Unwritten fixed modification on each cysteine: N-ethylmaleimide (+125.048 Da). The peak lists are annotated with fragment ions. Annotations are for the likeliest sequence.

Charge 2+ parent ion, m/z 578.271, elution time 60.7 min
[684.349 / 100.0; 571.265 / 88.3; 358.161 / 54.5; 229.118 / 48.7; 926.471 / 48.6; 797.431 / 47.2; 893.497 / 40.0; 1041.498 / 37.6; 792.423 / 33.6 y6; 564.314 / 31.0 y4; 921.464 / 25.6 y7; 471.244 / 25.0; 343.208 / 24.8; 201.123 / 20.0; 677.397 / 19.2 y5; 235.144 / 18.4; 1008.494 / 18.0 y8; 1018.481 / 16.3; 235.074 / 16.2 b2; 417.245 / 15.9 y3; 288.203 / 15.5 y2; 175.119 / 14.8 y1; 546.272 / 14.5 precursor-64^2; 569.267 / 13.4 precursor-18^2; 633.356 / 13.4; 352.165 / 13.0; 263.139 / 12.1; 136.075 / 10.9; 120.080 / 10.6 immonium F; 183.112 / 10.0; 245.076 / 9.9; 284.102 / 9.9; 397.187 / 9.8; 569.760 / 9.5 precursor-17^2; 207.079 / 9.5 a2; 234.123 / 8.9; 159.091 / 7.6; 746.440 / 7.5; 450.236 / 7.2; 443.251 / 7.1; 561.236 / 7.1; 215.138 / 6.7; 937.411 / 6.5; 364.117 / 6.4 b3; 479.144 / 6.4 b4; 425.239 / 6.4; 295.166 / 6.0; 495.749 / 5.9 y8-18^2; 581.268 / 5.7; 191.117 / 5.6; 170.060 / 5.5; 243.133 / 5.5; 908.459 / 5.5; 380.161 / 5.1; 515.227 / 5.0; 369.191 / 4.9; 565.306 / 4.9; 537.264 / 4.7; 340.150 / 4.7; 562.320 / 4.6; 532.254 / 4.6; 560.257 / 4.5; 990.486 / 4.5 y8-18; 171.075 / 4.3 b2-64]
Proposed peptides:
1. M(ox)SEDLFELR, 99%
Modified residues: oxidation on M1
Chemical formula: C49H78N12O18S
Matched intensity: 26%
Bonds covered: 8 of 8
Probable co-eluting peptide: LDELICPAR/2 at m/z 577.80, with b2 229.118, y3 343.208, b3 358.161, b4 471.244, y4 571.265, y5 684.349, y6 797.431, y7 926.471, y8 1041.498

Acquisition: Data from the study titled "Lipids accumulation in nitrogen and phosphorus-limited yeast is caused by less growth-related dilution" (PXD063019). The study's record names Yarrowia lipolytica and Rhodotorula toruloides. Conditions of this sample: strain: IFO0880; material: cells; method: label-free data-dependent acquisition, Orbitrap Fusion Lumos. Proteolysis was carried out with trypsin. Frag. method: HCD.